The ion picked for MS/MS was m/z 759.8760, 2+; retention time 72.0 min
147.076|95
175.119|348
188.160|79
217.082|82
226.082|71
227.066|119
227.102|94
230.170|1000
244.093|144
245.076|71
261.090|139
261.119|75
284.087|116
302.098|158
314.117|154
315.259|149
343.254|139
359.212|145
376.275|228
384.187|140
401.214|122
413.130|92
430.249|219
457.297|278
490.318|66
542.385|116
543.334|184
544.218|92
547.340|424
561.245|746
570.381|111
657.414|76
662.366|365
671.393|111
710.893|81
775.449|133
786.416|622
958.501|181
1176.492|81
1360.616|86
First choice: [TMT6plex]-INISEGN[Deamidated]C[Carbamidomethyl]PER 99%
Modifications: a TMT 6/10/11-plex tag on the N-terminus, deamidation on N7 and carbamidomethylation on C8; Formula: C59[13C]4H104N17[15N]O23S; Precursor mass error: +1.8 ppm; Matched intensity: 50%; Cleavages seen: 7 of 10; Measured neutral mass: 1517.737 Da
Assigned peaks:
175.119 y1
230.170 intact tag
284.087 int. EGN[Deamidated]-H2O
302.098 int. EGN[Deamidated]
315.259 a1
343.254 b1
384.187 y3-NH3
401.214 y3
457.297 b2
542.385 a3
544.218 y4-NH3
561.245 y4
570.381 b3
657.414 b4
958.501 b7
1176.492 y10

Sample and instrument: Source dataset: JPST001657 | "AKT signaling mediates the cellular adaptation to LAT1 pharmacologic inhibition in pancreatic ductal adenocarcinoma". The sample analysed here came from Homo sapiens. Experimental condition: strain: MIA PaCa-2; material: cells. For digestion, trypsin was used. Recorded on Q Exactive.